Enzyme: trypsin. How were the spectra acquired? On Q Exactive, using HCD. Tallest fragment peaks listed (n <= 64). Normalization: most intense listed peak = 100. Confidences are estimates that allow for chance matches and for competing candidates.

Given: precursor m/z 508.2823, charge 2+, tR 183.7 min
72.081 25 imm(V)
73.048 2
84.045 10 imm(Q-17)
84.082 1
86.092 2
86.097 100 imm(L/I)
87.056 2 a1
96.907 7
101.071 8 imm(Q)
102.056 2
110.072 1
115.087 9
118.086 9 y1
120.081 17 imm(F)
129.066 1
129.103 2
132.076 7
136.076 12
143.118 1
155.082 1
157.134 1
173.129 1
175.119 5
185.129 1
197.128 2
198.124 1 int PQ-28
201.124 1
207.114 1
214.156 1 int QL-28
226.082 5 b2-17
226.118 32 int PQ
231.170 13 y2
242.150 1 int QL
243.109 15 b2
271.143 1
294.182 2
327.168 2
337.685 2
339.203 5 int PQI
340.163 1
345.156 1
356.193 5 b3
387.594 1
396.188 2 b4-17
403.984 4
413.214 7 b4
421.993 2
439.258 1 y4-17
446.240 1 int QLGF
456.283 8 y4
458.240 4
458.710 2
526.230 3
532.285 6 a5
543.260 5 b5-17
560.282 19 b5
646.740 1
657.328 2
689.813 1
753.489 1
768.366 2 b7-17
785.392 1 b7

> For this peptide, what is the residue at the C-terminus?
V = valine.

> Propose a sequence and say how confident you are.
NQLGFPQIV
Confidence: almost certain, 99%
Other contenders: none in contention

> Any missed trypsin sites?
None present.

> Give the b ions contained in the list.
b2, b3, b4, b5 and b7.

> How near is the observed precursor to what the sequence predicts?
Error +0.2 ppm vs. calculated m/z 508.2822.

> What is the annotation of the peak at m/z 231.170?
m/z: 231.170 | Ion: y2 | Description: the last 2 residues (IV), charge 1+